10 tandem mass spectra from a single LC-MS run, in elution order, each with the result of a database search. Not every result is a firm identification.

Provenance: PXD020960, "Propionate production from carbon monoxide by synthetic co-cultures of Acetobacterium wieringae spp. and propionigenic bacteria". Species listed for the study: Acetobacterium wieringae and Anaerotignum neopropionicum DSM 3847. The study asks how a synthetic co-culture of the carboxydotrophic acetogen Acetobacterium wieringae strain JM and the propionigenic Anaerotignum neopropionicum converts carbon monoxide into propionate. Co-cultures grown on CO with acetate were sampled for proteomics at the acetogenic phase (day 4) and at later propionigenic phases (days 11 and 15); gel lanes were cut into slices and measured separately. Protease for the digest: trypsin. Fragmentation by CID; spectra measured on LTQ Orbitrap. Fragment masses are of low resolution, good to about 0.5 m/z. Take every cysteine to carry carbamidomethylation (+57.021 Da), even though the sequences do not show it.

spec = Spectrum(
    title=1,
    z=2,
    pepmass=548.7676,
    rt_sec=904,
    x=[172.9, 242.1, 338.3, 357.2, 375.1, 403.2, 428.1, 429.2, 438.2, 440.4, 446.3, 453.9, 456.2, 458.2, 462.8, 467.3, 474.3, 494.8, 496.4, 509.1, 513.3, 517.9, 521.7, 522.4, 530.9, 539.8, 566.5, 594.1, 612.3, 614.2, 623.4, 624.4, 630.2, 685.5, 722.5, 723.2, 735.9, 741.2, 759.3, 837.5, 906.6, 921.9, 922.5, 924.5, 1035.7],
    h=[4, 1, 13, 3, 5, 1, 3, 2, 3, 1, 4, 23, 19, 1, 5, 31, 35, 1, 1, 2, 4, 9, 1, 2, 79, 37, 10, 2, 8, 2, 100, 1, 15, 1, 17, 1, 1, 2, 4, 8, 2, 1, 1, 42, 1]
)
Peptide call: ATSDVGVEYR, 99%
Mods: none; Mass error: +0.9 ppm; Backbone bonds with an ion: 7 of 9
Fragment assignments: 623.4 -> y5, 924.5 -> y8, 539.8 -> parent-H2O²⁺, 474.3 -> b5, 467.3 -> y3, 453.9 -> y8-H2O²⁺, 456.2 -> b5-H2O, 722.5 -> y6, 630.2 -> b7, 338.3 -> y2, 566.5 -> y4, 612.3 -> b7-H2O, 837.5 -> y7, 375.1 -> b4, 462.8 -> y8²⁺, 759.3 -> b8, 446.3 -> a5, 172.9 -> b2, 357.2 -> b4-H2O, 906.6 -> y8-H2O, 624.4 -> y5 M+1

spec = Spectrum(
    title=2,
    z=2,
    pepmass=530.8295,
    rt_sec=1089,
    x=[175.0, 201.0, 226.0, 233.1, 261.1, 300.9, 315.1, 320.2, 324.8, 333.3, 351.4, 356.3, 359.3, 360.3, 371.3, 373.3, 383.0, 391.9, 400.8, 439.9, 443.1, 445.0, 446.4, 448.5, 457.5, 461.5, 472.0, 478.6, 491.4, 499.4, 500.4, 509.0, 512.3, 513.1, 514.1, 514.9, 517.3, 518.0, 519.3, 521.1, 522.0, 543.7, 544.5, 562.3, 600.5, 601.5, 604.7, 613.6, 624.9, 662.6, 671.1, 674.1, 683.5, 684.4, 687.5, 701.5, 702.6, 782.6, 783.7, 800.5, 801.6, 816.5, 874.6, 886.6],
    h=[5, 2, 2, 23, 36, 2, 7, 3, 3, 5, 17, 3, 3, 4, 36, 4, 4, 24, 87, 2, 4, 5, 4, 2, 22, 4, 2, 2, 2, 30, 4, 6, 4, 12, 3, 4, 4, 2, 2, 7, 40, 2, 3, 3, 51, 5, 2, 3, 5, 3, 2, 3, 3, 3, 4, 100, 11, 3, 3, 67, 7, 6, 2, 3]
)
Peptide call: FLVTTKPVR, 99%
Mods: none; Mass error: +0.4 ppm; Backbone bonds with an ion: 7 of 8; Protein match: Lon protease (lon1_2, A0A1F2PIH4); Protein's organism: Acetobacterium wieringae
Fragment assignments: 701.5 -> y6, 400.8 -> y7²⁺, 800.5 -> y7, 600.5 -> y5, 522.0 -> parent-H2O²⁺, 261.1 -> b2, 371.3 -> y3, 499.4 -> y4, 391.9 -> y7-H2O²⁺, 233.1 -> a2, 457.5 -> y8²⁺, 351.4 -> y6²⁺, 702.6 -> y6 M+1, 801.6 -> y7 M+1, 601.5 -> y5 M+1, 500.4 -> y4 M+1, 360.3 -> b3, 683.5 -> y6-H2O, 886.6 -> b8, 782.6 -> y7-H2O, 562.3 -> b5

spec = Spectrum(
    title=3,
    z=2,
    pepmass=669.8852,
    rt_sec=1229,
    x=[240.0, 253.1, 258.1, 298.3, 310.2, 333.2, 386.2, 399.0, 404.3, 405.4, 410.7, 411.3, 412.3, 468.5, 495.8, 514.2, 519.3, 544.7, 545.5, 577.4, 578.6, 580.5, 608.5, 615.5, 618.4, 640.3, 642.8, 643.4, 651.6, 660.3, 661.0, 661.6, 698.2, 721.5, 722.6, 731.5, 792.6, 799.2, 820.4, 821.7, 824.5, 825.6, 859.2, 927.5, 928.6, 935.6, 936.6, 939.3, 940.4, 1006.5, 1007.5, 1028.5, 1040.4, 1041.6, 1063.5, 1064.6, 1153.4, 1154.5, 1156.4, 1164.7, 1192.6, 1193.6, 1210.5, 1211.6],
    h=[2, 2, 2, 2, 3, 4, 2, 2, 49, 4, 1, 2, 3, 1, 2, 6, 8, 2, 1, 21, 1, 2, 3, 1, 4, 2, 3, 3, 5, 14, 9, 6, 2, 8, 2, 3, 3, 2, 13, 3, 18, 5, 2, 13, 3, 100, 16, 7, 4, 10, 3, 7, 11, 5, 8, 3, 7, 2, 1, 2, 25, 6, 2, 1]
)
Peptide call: AAIRPVLVDAGEK, 90%
Mods: none; Mass error: -8.1 ppm; Backbone bonds with an ion: 8 of 12; Protein match: Pyruvate:ferredoxin oxidoreductase (nifJ, A0A1F2PLS7); Protein's organism: Acetobacterium wieringae
Fragment assignments: 935.6 -> b9, 404.3 -> y4, 1192.6 -> b12, 936.6 -> b9 M+1, 927.5 -> y9, 820.4 -> b8, 1006.5 -> b10, 661.0 -> parent-H2O²⁺, 1063.5 -> b11, 721.5 -> b7, 519.3 -> y5, 1193.6 -> b12 M+1, 618.4 -> y6, 333.2 -> y3, 405.4 -> y4 M+1, 1064.6 -> b11 M+1, 792.6 -> a8, 608.5 -> b6, 412.3 -> b4, 731.5 -> y7, 1007.5 -> b10 M+1, 928.6 -> y9 M+1, 258.1 -> y2-H2O, 722.6 -> b7 M+1

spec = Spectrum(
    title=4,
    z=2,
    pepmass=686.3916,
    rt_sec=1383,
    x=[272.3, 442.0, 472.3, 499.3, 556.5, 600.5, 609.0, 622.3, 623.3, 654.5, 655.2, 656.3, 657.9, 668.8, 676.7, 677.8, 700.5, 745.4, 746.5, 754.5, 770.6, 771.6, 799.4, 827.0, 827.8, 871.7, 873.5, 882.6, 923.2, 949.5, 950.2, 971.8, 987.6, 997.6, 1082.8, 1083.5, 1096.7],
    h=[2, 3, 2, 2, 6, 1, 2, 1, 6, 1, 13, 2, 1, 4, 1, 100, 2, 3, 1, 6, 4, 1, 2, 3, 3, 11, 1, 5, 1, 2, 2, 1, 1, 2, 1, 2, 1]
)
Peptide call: QFVDKVVGGAVPR, 99%
Mods: none; Mass error: +1.2 ppm; Backbone bonds with an ion: 7 of 12
Fragment assignments: 677.8 -> parent-H2O²⁺, 655.2 -> y7, 556.5 -> y6, 754.5 -> y8, 882.6 -> y9, 442.0 -> y9²⁺, 472.3 -> b4-H2O, 997.6 -> y10, 499.3 -> y5, 700.5 -> b6-NH3, 272.3 -> y2, 656.3 -> y7 M+1

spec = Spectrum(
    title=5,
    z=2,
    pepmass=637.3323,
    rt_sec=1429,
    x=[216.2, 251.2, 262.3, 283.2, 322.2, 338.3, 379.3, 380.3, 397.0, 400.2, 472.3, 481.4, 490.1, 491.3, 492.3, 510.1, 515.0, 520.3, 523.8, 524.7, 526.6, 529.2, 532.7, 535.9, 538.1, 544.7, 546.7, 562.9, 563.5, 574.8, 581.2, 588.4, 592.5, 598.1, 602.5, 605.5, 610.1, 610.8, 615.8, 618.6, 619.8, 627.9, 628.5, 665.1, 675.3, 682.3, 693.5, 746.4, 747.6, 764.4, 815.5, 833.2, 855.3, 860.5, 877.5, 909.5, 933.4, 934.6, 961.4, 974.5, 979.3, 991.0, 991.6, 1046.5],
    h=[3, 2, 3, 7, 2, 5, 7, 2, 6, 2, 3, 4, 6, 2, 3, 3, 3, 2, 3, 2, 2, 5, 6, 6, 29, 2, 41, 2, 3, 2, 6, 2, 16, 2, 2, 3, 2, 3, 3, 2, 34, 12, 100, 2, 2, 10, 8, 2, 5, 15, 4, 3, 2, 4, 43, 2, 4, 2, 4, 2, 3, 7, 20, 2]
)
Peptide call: INHNITALNTY, 99%
Mods: none; Mass error: +3.0 ppm; Backbone bonds with an ion: 8 of 10
Fragment assignments: 628.5 -> parent-H2O²⁺, 877.5 -> b8, 546.7 -> b10²⁺, 991.6 -> b9, 592.5 -> b5, 764.4 -> b7, 682.3 -> y6, 693.5 -> b6, 283.2 -> y2, 747.6 -> b7-NH3, 860.5 -> b8-NH3, 492.3 -> y4-H2O, 746.4 -> b7-H2O, 1046.5 -> y9, 675.3 -> b6-H2O, 909.5 -> y8

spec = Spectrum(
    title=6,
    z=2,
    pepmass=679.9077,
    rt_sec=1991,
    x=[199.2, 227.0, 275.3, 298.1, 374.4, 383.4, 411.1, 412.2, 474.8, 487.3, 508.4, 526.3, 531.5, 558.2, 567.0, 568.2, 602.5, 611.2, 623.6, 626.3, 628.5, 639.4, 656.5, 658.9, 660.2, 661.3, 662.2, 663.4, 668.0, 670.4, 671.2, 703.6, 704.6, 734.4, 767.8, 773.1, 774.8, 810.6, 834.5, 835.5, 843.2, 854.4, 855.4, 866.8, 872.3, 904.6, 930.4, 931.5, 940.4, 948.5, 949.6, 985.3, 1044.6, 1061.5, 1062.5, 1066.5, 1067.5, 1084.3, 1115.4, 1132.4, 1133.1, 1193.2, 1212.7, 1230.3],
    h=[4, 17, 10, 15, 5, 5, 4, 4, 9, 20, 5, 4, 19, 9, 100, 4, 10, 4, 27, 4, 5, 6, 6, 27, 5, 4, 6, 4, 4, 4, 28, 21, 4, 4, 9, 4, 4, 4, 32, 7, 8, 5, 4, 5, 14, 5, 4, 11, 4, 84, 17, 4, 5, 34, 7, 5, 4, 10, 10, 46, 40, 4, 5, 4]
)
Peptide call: ILALNMTDIVKK, 99%
Mods: none; Mass error: +0.4 ppm; Backbone bonds with an ion: 11 of 11
Fragment assignments: 567.0 -> y10²⁺, 948.5 -> y8, 1132.4 -> y10, 1061.5 -> y9, 834.5 -> y7, 671.2 -> parent-H2O²⁺, 623.6 -> y11²⁺, 703.6 -> y6, 487.3 -> y4, 531.5 -> y9²⁺, 949.6 -> y8 M+1, 227.0 -> b2, 298.1 -> b3, 872.3 -> b8, 931.5 -> y8-NH3, 1084.3 -> b10, 1115.4 -> y10-NH3, 602.5 -> y5, 275.3 -> y2, 474.8 -> y8²⁺, 1062.5 -> y9 M+1, 835.5 -> y7 M+1, 656.5 -> b6, 639.4 -> b6-NH3, 1212.7 -> b11, 383.4 -> a4, 1066.5 -> b10-H2O, 854.4 -> b8-H2O, 1044.6 -> y9-NH3, 374.4 -> y3, 508.4 -> b5-NH3, 199.2 -> a2, 985.3 -> b9, 704.6 -> y6 M+1, 411.1 -> b4, 930.4 -> y8-H2O

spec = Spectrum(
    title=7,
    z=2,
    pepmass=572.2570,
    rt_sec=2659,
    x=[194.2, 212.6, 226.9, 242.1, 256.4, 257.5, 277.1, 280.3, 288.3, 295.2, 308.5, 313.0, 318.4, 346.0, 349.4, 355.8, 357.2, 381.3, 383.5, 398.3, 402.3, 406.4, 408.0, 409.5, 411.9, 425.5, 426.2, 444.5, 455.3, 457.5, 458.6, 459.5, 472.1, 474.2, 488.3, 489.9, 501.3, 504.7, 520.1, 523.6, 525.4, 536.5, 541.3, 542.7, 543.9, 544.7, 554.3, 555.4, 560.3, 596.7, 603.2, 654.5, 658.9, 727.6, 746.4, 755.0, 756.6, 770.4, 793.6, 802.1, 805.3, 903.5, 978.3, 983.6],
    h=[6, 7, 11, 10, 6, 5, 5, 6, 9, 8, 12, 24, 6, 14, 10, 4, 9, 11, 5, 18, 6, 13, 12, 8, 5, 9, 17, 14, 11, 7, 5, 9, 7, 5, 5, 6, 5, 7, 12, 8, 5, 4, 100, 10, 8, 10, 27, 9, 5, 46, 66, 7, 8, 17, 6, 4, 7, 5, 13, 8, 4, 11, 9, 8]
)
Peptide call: CSELLPDYF, 95%
Mods: only the fixed ones; Mass error: +3.5 ppm; Backbone bonds with an ion: 4 of 8; Protein match: Chaperone protein HtpG (htpG, A0A1F2PP15); Protein's organism: Acetobacterium wieringae
Fragment assignments: 541.3 -> y4, 603.2 -> b5, 426.2 -> y3-H2O, 978.3 -> b8, 983.6 -> y8, 654.5 -> y5

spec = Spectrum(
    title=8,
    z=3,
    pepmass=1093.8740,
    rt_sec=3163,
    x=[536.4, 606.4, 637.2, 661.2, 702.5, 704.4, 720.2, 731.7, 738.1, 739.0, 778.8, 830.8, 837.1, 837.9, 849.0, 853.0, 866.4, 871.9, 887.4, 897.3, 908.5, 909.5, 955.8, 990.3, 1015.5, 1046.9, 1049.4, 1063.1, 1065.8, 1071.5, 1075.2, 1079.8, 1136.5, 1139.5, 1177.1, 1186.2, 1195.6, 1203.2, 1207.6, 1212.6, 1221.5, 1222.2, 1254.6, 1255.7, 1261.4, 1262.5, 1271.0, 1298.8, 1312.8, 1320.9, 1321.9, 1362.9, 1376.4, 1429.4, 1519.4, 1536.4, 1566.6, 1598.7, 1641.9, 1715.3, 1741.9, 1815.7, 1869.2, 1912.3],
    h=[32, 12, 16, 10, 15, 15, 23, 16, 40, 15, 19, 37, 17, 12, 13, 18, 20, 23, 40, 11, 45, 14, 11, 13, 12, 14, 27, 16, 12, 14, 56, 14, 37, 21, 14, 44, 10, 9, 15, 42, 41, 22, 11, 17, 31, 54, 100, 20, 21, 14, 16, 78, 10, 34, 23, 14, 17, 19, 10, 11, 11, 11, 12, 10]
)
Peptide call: KILAETPDTN[Deamidated]GSLGCAISEAIEVAVTTDNCK isolated at M+1, 90%
Mods: deamidation on N10; Backbone bonds with an ion: 11 of 30
Fragment assignments: 1271.0 -> b25²⁺, 1362.9 -> y26²⁺, 908.5 -> y8, 1186.2 -> b23²⁺, 1212.6 -> b24-H2O²⁺, 1221.5 -> b24²⁺, 738.1 -> y6, 1136.5 -> y10, 1429.4 -> b28²⁺, 536.4 -> y4, 720.2 -> y6-H2O, 871.9 -> b17²⁺, 1519.4 -> y29²⁺, 1063.1 -> b21-H2O²⁺, 637.2 -> y5, 1321.9 -> b26²⁺, 739.0 -> y6 M+1, 1177.1 -> b23-H2O²⁺, 909.5 -> y8 M+1, 1015.5 -> b20²⁺, 1254.6 -> y24-H2O²⁺

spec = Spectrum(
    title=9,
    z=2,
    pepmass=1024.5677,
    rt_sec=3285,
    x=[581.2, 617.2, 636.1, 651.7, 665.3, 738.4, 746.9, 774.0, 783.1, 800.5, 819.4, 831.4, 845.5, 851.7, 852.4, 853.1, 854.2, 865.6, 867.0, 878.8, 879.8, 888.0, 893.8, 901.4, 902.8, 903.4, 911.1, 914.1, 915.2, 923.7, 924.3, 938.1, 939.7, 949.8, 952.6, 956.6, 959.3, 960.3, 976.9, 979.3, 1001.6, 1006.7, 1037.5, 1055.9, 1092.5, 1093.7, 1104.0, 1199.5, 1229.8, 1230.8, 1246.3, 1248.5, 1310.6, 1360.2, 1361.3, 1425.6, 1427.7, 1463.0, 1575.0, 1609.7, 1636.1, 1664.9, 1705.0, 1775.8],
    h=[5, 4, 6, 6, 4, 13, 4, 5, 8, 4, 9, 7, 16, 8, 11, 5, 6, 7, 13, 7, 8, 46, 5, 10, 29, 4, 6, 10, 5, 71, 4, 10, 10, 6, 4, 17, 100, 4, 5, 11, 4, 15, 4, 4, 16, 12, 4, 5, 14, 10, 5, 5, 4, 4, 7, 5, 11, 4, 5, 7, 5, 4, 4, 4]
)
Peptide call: LDPIALDQLLHPTFEAAAL, 90%
Mods: none; Mass error: +10.7 ppm; Backbone bonds with an ion: 10 of 18
Fragment assignments: 959.3 -> b18²⁺ or y18-H2O²⁺, 923.7 -> b17²⁺, 888.0 -> b16²⁺, 956.6 -> y9, 1092.5 -> b10, 1229.8 -> b11, 738.4 -> b7, 852.4 -> b15²⁺, 1427.7 -> b13, 979.3 -> b9, 1230.8 -> b11 M+1, 901.4 -> y17-H2O²⁺, 819.4 -> y8, 1609.7 -> y15, 1425.6 -> y13, 1310.6 -> y12

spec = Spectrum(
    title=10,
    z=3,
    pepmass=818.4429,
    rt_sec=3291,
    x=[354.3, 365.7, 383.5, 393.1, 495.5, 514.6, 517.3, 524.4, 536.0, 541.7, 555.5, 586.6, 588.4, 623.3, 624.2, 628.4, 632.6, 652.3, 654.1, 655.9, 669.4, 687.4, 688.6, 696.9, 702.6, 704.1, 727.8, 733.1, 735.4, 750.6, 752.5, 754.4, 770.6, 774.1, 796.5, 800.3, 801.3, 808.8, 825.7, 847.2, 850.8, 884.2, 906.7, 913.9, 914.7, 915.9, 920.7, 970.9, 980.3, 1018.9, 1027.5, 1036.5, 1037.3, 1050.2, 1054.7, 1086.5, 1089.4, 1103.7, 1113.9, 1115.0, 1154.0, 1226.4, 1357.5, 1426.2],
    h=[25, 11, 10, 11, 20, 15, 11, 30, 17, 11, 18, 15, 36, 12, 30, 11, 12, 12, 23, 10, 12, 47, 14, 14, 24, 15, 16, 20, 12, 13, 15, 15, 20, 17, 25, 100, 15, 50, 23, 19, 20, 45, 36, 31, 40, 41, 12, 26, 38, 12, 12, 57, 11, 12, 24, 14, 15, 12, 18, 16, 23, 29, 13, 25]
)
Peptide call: KN[Ammonia-loss]GVLEEASWEEALNLVAEKLK, 70%
Fragment assignments: 800.3 -> y7, 1036.5 -> y18²⁺, 687.4 -> y6, 884.2 -> b16²⁺, 915.9 -> y16²⁺, 914.7 -> y8, 980.3 -> y17²⁺, 588.4 -> y5, 624.2 -> b6, 1226.4 -> b11, 1154.0 -> b21²⁺ or y21-H2O²⁺, 850.8 -> y15²⁺, 770.6 -> b14²⁺, 801.3 -> y7 M+1, 1086.5 -> y19²⁺, 669.4 -> b12-H2O²⁺ or y6-H2O, 735.4 -> b7-H2O, 1027.5 -> y9, 517.3 -> y4